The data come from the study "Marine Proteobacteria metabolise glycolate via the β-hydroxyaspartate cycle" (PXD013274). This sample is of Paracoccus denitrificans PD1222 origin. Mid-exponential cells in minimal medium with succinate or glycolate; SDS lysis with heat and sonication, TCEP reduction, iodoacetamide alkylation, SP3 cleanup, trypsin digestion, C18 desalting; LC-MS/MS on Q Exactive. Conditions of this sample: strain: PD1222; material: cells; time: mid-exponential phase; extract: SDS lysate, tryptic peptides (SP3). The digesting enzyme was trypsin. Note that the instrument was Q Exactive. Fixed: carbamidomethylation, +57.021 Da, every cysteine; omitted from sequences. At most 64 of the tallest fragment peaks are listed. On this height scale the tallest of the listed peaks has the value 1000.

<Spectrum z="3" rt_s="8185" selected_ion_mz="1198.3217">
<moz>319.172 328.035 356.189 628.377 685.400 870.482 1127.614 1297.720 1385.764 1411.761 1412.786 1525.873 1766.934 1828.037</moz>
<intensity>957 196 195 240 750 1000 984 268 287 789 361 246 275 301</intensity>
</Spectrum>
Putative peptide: LSDVVLRDPNLYQTLVNGAINVAGTVGQGPLVSGR [90%]
Precursor error: +1.7 ppm
Bond coverage: 8 of 34
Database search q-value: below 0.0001
Observed mass: 3591.943 Da
Fragment ions:
ion	m/z
y9	870.482
y12	1127.614
y3	319.172
y15	1411.761
y7	685.400
y19	1766.934
y14	1297.720
y6	628.377